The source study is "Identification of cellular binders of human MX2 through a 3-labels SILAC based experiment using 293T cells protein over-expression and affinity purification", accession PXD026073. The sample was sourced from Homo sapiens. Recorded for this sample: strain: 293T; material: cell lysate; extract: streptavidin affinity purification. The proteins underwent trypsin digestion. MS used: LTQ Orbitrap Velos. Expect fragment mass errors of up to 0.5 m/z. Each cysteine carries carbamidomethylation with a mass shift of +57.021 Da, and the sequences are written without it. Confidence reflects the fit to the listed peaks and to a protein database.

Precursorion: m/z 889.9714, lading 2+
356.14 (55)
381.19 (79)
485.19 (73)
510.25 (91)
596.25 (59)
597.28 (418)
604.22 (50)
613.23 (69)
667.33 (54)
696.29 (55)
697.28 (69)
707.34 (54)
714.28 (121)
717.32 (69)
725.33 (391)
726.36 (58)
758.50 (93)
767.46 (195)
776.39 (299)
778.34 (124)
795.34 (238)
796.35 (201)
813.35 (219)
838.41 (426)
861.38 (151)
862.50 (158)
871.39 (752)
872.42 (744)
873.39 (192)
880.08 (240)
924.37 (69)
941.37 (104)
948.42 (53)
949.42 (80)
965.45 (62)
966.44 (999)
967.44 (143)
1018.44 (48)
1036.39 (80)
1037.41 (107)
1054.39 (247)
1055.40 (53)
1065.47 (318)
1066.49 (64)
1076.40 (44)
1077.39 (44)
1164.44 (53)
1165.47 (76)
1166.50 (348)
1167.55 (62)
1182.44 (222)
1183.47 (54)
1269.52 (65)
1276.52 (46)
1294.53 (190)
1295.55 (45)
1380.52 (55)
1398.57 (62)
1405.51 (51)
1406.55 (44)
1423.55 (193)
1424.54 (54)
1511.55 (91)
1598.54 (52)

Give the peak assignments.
[(381.19, "y3"), (510.25, "y4"), (597.28, "y5"), (725.33, "y6"), (838.41, "y7"), (966.44, "y8"), (1065.47, "y9"), (1166.50, "y10"), (1294.53, "y11"), (1423.55, "y12"), (776.39, "y13 2+"), (356.14, "b3"), (485.19, "b4"), (613.23, "b5"), (714.28, "b6"), (813.35, "b7"), (941.37, "b8"), (1054.39, "b9"), (1182.44, "b10"), (1269.52, "b11"), (1398.57, "b12"), (1511.55, "b13"), (707.34, "y6-H2O"), (948.42, "y8-H2O"), (949.42, "y8-NH3"), (1276.52, "y11-H2O"), (767.46, "y13-H2O 2+"), (596.25, "b5-NH3"), (696.29, "b6-H2O"), (697.28, "b6-NH3"), (795.34, "b7-H2O"), (924.37, "b8-NH3"), (1036.39, "b9-H2O"), (1037.41, "b9-NH3"), (1164.44, "b10-H2O"), (1165.47, "b10-NH3"), (1380.52, "b12-H2O"), (726.36, "y6 M+1"), (967.44, "y8 M+1"), (1055.40, "b9 M+1"), (1066.49, "y9 M+1"), (1167.55, "y10 M+1"), (1183.47, "b10 M+1"), (1295.55, "y11 M+1"), (1424.54, "y12 M+1")]

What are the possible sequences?
NLQEQTVQLQSELSR[Label:13C(6)] (high)